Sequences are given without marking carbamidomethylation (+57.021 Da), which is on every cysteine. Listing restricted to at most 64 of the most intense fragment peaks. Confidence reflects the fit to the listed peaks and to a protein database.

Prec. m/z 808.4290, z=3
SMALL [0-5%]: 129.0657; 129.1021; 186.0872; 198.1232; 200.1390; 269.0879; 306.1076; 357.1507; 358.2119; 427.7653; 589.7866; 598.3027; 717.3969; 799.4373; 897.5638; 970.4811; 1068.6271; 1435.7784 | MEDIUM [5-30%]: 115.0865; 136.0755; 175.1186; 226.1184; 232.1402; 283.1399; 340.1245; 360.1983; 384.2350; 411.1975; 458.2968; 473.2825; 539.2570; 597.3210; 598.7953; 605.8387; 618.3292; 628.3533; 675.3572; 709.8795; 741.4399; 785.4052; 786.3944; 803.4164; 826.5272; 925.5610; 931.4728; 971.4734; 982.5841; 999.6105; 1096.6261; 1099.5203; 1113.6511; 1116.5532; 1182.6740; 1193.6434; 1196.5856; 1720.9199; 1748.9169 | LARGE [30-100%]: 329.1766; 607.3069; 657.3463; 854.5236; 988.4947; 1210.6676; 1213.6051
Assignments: 175.1186: y(1) | 232.1402: y(2) | 360.1983: y(3) | 473.2825: y(4) | 675.3572: y(5) | 803.4164: y(6) | 931.4728: y(7) | 988.4947: y(8) | 1116.5532: y(9) | 1213.6051: y(10) | 607.3069: y(10)++ | 384.2350: b(3) | 628.3533: b(5) | 741.4399: b(6) | 854.5236: b(7) | 427.7653: b(7)++ | 925.5610: b(8) | 982.5841: b(9) | 1096.6261: b(10) | 1210.6676: b(11) | 605.8387: b(11)++ | 1435.7784: b(13) | 1748.9169: b(16) | 786.3944: y(6)-NH3 | 971.4734: y(8)-NH3 | 1099.5203: y(9)-NH3 | 1196.5856: y(10)-NH3 | 598.7953: y(10)-NH3++ | 1193.6434: b(11)-NH3 | 597.3210: b(11)-NH3++ | 709.8795: b(13)-NH3++ | 200.1390: a(2) | 826.5272: a(7) | 897.5638: a(8) | 1068.6271: a(10) | 1182.6740: a(11) | 1720.9199: a(16) | 129.0657: int(AG) | 186.0872: int(QG) | 198.1232: int(PQ-CO) | 226.1184: int(PQ) | 283.1399: int(PQG) | 357.1507: int(AGNN) | 358.2119: int(PFL) | 411.1975: int(PQGQ) | 539.2570: int(PQGQQ)
Leading candidate: NLRPFLLAGNNPQGQQW(+15.99)LQGR
Estimated probability: 45%
Alternative assignments: NLRPFLIAGNNPQGQQW(+15.99)LQGR (45%)

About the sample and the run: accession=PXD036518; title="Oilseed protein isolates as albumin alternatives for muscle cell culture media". Sample details: organism: Brassica napus; material: rapeseed protein isolate; extract: alkaline extraction, acid precipitation, soluble at pH 7.2, ultrafiltration 3 kDa. Cleaved with trypsin. Instrument: Orbitrap Exploris 480, HCD.